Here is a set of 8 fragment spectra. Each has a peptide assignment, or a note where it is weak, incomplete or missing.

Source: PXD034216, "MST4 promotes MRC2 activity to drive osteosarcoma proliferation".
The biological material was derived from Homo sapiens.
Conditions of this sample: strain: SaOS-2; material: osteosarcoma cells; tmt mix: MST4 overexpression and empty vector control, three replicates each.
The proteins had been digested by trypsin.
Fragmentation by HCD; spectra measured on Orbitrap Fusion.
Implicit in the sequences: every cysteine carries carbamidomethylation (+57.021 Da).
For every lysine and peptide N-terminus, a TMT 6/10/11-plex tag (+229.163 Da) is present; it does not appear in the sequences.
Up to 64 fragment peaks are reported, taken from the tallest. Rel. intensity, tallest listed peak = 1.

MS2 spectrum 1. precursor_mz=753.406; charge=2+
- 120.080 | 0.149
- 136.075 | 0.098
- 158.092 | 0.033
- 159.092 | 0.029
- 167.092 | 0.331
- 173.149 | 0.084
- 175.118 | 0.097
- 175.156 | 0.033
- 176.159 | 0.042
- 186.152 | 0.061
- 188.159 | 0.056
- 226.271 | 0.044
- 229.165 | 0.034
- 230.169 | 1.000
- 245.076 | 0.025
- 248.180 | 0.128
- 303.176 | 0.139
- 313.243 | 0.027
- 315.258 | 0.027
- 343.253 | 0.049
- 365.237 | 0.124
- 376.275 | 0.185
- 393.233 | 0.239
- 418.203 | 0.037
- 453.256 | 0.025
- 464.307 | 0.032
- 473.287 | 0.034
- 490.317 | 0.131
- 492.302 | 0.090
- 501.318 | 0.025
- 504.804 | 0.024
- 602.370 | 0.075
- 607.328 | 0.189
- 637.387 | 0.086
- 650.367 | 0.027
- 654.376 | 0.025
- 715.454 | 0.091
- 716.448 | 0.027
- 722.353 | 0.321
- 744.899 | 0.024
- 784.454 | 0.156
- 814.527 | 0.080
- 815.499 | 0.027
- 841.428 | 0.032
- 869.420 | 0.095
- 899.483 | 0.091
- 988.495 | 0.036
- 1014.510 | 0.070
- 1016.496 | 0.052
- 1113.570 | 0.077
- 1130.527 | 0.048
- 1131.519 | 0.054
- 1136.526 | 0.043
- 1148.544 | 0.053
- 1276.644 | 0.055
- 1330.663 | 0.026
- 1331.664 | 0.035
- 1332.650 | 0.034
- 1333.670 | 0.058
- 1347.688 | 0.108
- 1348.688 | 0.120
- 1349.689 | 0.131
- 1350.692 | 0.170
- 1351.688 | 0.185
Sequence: YVN(deam)DFFNK
Match probability: 99%
Monoisotopic mass: 1504.7968 Da
Assignments: 376.275 -> y1 | 490.317 -> y2 | 637.387 -> y3 | 784.454 -> y4 | 899.483 -> y5 | 1014.510 -> y6 | 1113.570 -> y7 | 393.233 -> b1 | 492.302 -> b2 | 607.328 -> b3 | 722.353 -> b4 | 869.420 -> b5 | 1016.496 -> b6 | 1130.527 -> b7 | 473.287 -> y2-NH3 | 365.237 -> a1 | 464.307 -> a2 | 841.428 -> a5 | 988.495 -> a6 | 744.899 -> prec-NH3 2+ | 120.080 -> imm(F) | 136.075 -> imm(Y) | 230.169 -> tag ion

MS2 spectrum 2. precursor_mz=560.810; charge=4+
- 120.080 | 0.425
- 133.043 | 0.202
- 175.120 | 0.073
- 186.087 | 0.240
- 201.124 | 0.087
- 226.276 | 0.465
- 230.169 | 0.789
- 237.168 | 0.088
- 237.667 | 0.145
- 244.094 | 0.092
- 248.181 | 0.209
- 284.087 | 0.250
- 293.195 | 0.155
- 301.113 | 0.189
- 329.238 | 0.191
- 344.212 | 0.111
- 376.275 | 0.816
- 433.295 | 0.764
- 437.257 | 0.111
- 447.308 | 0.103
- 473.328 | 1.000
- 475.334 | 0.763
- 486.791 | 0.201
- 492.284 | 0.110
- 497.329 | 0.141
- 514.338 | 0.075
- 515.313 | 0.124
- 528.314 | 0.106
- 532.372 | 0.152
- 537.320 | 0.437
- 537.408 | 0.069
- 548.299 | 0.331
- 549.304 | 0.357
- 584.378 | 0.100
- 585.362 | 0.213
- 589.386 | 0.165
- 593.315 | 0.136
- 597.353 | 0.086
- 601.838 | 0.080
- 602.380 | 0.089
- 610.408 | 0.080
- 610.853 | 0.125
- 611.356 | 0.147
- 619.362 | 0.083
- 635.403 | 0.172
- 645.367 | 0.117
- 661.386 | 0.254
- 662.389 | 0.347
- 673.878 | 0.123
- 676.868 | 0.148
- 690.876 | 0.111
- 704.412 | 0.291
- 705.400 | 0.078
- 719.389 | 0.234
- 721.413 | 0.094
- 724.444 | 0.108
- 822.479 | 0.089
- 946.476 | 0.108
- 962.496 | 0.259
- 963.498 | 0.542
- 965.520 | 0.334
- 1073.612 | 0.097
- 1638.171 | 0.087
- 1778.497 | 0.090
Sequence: QRPYVVTFCGVN(deam)GVGK
Match probability: 90%
Monoisotopic mass: 2239.2189 Da
Assignments: 376.275 -> y1 | 433.295 -> y2 | 532.372 -> y3 | 589.386 -> y4 | 704.412 -> y5 | 514.338 -> b2 | 437.257 -> b5 2+ | 486.791 -> b6 2+ | 1073.612 -> b7 | 537.320 -> b7 2+ | 610.853 -> b8 2+ | 690.876 -> b9 2+ | 719.389 -> b10 2+ | 528.314 -> b7-H2O 2+ | 601.838 -> b8-H2O 2+ | 120.080 -> imm(F) | 133.043 -> imm(C(cam)) | 230.169 -> tag ion | 611.356 -> b8 2+ iso1

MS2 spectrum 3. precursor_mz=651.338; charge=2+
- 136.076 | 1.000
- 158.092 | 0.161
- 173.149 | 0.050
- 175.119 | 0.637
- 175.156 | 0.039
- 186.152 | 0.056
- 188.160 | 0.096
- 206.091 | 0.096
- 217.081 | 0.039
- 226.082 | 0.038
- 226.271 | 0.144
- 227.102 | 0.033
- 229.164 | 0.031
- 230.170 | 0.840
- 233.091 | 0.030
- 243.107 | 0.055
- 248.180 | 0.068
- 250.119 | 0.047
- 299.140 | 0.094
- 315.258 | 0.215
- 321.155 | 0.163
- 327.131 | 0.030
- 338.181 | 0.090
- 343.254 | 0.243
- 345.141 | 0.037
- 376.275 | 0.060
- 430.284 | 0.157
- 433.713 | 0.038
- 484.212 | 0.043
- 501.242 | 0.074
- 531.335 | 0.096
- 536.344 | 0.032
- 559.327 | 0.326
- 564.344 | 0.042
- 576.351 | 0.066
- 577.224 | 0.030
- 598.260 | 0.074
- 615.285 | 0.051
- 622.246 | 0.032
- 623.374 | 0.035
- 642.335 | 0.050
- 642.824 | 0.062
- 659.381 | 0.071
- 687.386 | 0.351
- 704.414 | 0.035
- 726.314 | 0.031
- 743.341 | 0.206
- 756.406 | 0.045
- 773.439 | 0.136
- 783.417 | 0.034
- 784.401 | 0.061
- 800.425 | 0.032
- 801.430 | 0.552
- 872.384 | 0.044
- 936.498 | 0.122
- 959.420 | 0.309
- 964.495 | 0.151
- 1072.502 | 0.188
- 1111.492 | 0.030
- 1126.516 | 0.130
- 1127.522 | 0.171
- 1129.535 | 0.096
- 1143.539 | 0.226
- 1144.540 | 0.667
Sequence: LSEQNYYR
Match probability: 99%
Monoisotopic mass: 1300.6615 Da
Assignments: 175.119 -> y1 | 338.181 -> y2 | 501.242 -> y3 | 615.285 -> y4 | 743.341 -> y5 | 872.384 -> y6 | 959.420 -> y7 | 343.254 -> b1 | 430.284 -> b2 | 559.327 -> b3 | 687.386 -> b4 | 801.430 -> b5 | 964.495 -> b6 | 158.092 -> y1-NH3 | 321.155 -> y2-NH3 | 484.212 -> y3-NH3 | 598.260 -> y4-NH3 | 726.314 -> y5-NH3 | 783.417 -> b5-H2O | 784.401 -> b5-NH3 | 315.258 -> a1 | 531.335 -> a3 | 936.498 -> a6 | 642.335 -> prec-H2O 2+ | 642.824 -> prec-NH3 2+ | 217.081 -> internal-SE | 243.107 -> internal-QN | 299.140 -> internal-YY-CO | 327.131 -> internal-YY | 345.141 -> internal-SEQ | 136.076 -> imm(Y) | 230.170 -> tag ion

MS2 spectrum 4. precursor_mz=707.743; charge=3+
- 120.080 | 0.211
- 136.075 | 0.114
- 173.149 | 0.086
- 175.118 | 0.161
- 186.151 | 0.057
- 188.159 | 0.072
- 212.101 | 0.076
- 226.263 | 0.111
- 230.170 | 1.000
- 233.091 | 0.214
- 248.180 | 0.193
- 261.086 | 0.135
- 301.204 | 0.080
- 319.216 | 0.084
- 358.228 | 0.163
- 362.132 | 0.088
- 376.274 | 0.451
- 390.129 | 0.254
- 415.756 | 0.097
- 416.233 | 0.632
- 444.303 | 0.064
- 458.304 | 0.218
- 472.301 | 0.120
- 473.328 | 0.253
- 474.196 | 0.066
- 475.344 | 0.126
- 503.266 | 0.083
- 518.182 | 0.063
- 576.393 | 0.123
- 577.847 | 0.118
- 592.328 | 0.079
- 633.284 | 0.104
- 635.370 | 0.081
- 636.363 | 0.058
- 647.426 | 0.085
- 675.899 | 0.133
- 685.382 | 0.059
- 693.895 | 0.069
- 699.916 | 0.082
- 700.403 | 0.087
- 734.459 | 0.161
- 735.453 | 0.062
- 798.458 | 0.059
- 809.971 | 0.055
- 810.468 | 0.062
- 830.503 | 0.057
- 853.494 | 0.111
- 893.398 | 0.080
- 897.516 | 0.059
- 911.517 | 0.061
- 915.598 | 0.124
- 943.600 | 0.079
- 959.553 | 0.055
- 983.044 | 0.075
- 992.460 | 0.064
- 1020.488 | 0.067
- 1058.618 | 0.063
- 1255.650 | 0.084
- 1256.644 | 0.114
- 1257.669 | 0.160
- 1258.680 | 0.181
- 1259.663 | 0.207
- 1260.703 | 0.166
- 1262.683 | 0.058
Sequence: AN(deam)SPSLFGTEGKPK
Match probability: 55%
Other candidates: other (45%)
Assignments: 376.274 -> y1 | 473.328 -> y2 | 444.303 -> y4 2+ | 809.971 -> y11 2+ | 853.494 -> y12 2+ | 301.204 -> b1 | 416.233 -> b2 | 503.266 -> b3 | 120.080 -> imm(F) | 230.170 -> tag ion | 810.468 -> y11 2+ iso1

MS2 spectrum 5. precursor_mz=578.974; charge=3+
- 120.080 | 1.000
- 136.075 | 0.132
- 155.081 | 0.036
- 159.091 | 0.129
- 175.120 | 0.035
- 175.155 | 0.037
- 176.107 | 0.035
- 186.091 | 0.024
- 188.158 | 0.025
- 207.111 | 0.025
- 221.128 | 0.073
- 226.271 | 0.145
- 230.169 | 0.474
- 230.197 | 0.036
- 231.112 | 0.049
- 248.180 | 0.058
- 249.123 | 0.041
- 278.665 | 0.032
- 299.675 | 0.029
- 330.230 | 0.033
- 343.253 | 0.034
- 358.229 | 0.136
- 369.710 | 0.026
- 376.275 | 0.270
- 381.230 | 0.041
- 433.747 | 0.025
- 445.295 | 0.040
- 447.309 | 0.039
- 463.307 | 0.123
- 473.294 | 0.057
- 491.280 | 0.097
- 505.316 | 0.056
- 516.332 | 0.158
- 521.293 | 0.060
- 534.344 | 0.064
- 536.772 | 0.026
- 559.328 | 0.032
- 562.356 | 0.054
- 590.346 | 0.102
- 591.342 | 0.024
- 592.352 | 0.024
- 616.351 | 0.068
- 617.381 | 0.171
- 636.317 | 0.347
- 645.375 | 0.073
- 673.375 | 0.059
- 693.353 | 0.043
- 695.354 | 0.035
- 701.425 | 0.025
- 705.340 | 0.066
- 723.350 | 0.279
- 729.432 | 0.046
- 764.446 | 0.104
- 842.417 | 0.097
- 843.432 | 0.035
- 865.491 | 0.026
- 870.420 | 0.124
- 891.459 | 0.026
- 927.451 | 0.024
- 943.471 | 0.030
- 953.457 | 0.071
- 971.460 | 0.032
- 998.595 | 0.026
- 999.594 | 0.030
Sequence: unidentified

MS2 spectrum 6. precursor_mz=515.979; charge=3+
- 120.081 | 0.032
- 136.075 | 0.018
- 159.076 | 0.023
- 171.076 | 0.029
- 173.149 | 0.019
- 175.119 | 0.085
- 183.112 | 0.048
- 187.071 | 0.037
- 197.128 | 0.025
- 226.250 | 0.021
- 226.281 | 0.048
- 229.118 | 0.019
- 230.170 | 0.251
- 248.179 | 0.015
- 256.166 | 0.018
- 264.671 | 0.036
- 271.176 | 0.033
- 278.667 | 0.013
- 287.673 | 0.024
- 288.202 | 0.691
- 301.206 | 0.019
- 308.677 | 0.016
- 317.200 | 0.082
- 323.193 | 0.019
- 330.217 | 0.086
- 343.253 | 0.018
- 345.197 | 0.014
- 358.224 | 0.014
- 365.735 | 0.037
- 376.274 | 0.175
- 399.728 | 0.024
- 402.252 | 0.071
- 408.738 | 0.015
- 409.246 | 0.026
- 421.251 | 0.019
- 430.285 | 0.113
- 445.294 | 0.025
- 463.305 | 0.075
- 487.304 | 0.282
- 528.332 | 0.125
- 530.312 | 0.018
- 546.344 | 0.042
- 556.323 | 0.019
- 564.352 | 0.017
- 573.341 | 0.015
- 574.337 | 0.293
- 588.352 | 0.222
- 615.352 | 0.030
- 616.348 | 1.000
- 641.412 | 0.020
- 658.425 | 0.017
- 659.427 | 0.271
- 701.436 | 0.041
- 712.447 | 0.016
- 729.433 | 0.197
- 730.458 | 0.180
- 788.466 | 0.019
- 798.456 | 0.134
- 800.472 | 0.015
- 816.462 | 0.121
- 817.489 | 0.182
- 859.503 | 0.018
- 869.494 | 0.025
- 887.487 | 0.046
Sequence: SLGEISALT(-h2o)SK
Match probability: 85%
Other candidates: other (15%)
Monoisotopic mass: 1544.9180 Da
Assignments: 376.274 -> y1 | 463.305 -> y2 | 546.344 -> y3 | 659.427 -> y4 | 330.217 -> y4 2+ | 730.458 -> y5 | 365.735 -> y5 2+ | 817.489 -> y6 | 409.246 -> y6 2+ | 530.312 -> y8 2+ | 317.200 -> b1 | 430.285 -> b2 | 487.304 -> b3 | 616.348 -> b4 | 729.433 -> b5 | 816.462 -> b6 | 887.487 -> b7 | 445.294 -> y2-H2O | 528.332 -> y3-H2O | 264.671 -> y3-H2O 2+ | 641.412 -> y4-H2O | 712.447 -> y5-H2O | 800.472 -> y6-NH3 | 798.456 -> b6-H2O | 869.494 -> b7-H2O | 588.352 -> a4 | 701.436 -> a5 | 788.466 -> a6 | 859.503 -> a7 | 159.076 -> internal-SA | 171.076 -> internal-T(-h2o)S | 187.071 -> internal-GE | 197.128 -> internal-LT(-h2o) | 230.170 -> tag ion

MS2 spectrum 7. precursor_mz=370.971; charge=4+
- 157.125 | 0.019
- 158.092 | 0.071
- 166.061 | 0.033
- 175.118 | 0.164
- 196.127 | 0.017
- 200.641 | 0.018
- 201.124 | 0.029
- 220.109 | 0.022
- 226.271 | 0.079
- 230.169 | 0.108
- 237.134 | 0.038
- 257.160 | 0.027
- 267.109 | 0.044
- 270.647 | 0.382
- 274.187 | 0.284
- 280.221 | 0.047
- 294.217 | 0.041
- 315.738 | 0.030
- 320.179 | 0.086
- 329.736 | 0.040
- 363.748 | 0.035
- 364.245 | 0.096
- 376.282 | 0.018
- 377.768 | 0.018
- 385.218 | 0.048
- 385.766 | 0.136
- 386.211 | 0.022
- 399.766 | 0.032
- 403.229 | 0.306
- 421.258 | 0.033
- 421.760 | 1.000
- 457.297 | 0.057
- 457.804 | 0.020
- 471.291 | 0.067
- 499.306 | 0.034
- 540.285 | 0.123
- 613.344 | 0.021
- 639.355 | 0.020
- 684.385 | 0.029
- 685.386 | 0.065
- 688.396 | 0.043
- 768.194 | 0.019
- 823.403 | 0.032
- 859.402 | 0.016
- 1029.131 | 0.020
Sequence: KAS(-h2o)DVHEVR
Match probability: 85%
Other candidates: KASD(-h2o)VHEVR (5%)
Monoisotopic mass: 1479.8564 Da
Assignments for the leading candidate: 175.118 -> y1 | 274.187 -> y2 | 403.229 -> y3 | 540.285 -> y4 | 270.647 -> y4 2+ | 639.355 -> y5 | 320.179 -> y5 2+ | 823.403 -> y7 | 294.217 -> b1 2+ | 329.736 -> b2 2+ | 364.245 -> b3 2+ | 421.760 -> b4 2+ | 471.291 -> b5 2+ | 158.092 -> y1-NH3 | 257.160 -> y2-NH3 | 385.218 -> y3-H2O | 237.134 -> internal-VH | 267.109 -> internal-HE | 230.169 -> tag ion

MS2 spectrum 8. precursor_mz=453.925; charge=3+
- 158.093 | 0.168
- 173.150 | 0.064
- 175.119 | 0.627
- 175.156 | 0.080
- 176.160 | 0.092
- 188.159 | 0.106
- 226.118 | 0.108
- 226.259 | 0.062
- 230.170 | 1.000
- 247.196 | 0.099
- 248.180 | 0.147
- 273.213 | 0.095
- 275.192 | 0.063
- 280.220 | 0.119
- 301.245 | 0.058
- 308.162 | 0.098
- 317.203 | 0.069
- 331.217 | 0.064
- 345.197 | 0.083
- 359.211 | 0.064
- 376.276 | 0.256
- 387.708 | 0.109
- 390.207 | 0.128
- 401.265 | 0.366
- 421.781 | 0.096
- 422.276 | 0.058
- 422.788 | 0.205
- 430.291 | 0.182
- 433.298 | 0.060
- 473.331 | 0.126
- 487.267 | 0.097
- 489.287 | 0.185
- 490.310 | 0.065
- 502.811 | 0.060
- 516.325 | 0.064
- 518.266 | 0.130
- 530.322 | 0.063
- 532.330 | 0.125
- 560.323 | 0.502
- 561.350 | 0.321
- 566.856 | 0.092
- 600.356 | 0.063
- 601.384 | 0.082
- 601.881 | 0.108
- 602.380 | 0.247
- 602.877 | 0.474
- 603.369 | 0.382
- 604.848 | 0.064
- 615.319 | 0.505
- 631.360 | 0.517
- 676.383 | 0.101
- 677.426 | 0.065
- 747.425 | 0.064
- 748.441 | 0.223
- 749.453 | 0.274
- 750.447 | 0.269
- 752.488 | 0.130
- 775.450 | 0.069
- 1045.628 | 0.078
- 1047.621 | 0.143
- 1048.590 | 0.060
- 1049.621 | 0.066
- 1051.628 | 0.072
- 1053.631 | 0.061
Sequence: ATSAALPQSQR picked at isotope +1
Match probability: 98%
Monoisotopic mass: 1357.7517 Da
Assignments: 175.119 -> y1 | 390.207 -> y3 | 518.266 -> y4 | 615.319 -> y5 | 308.162 -> y5 2+ | 489.287 -> b3 | 560.323 -> b4 | 631.360 -> b5 | 158.093 -> y1-NH3 | 273.213 -> a1 | 532.330 -> a4 | 603.369 -> a5 | 230.170 -> tag ion